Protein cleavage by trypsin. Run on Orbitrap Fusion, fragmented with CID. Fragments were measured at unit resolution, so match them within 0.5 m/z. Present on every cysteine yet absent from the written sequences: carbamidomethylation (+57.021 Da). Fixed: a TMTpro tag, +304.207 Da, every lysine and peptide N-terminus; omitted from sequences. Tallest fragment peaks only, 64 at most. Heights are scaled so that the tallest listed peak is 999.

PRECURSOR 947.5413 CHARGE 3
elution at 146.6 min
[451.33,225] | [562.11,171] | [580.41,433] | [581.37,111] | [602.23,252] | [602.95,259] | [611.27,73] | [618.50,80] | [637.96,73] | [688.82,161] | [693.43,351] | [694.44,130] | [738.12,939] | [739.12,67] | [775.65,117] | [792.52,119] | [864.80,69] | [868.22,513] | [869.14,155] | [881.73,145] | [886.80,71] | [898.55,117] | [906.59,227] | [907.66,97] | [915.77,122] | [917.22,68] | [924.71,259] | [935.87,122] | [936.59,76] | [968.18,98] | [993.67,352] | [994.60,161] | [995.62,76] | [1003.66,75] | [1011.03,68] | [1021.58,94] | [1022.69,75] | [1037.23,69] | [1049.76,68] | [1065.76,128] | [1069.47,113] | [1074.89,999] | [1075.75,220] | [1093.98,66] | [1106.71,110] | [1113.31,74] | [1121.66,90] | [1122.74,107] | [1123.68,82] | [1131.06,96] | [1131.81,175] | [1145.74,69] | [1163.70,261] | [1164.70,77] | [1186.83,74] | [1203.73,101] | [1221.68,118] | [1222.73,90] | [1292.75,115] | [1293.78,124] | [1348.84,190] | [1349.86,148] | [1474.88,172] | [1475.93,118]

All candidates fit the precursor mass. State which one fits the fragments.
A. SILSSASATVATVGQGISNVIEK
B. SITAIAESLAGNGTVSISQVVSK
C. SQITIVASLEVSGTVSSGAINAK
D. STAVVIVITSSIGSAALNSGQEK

Answer: A, SILSSASATVATVGQGISNVIEK. Matched b and y ion counts: 14 for A, 2 for B, 2 for C and 5 for D.

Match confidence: 99%
Annotation: y1 451.33; y2 580.41; y3 693.43; y5 906.59; y6 993.67; y7 1106.71; y8 1163.70; y10 1348.84; b3 618.50; b8 1021.58; b9 1122.74; b10 1221.68; b11 1292.75; b14^2 775.65; b16^2 868.22; b17^2 924.71; b18^2 968.18; b20^2 1074.89; b21^2 1131.06; y8-H2O 1145.74; b8-H2O 1003.66; b10-H2O 1203.73; b11-H2O^2 637.96; b13-H2O 1474.88; b13-H2O^2 738.12; b17-H2O^2 915.77; b20-H2O^2 1065.76; b22-H2O^2 1186.83; y4 or b5 792.52; y2 M+1 581.37; y3 M+1 694.44; y5 M+1 907.66; y6 M+1 994.60; b8 M+1 1022.69; b9 M+1 1123.68; y8 M+1 1164.70; b10 M+1 1222.73; y10 M+1 1349.86; b13-H2O M+1 1475.93